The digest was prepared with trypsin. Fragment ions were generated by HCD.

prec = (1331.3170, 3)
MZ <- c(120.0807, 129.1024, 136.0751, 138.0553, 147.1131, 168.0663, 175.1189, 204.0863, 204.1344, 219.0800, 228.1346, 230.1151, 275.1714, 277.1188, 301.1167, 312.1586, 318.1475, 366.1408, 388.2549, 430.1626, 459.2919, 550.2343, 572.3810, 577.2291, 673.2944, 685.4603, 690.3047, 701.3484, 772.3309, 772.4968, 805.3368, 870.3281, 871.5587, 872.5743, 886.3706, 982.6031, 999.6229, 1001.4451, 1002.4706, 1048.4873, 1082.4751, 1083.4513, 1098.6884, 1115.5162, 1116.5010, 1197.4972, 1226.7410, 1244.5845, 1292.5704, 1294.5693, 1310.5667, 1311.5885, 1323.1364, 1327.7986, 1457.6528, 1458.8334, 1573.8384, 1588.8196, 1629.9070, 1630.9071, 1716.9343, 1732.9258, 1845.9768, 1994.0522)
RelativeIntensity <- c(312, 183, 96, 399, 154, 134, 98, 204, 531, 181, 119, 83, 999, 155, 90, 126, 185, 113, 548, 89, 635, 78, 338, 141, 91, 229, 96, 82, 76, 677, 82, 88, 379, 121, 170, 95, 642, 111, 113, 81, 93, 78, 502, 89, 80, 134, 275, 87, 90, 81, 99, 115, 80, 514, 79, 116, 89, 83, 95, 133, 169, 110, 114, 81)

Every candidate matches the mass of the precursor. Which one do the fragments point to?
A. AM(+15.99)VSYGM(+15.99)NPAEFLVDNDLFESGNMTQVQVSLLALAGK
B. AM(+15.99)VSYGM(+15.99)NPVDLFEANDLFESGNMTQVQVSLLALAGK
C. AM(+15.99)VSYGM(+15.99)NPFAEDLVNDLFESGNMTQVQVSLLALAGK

B, i.e. AM(+15.99)VSYGM(+15.99)NPVDLFEANDLFESGNMTQVQVSLLALAGK.

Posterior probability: 0.99
Peak labels: [(120.08, "imm(F)"), (129.10, "y1-H2O"), (136.08, "imm(Y)"), (147.11, "y1"), (204.13, "y2"), (219.08, "b2"), (228.13, "internal-QV"), (230.12, "internal-TQ"), (275.17, "y3"), (277.12, "internal-FE"), (301.12, "internal-AND"), (312.16, "internal-PVD"), (318.15, "b3"), (388.25, "y4"), (459.29, "y5"), (550.23, "b5-H2O"), (572.38, "y6"), (685.46, "y7"), (701.35, "internal-PVDLFE"), (772.50, "y8"), (871.56, "y9"), (982.60, "y10-NH3"), (999.62, "y10"), (1082.48, "b10"), (1098.69, "y11"), (1197.50, "b11"), (1226.74, "y12"), (1292.57, "b12-H2O"), (1310.57, "b12"), (1327.80, "y13"), (1457.65, "b13"), (1458.83, "y14"), (1629.91, "y16"), (1630.91, "y16 M+1"), (1716.93, "y17"), (1845.98, "y18")]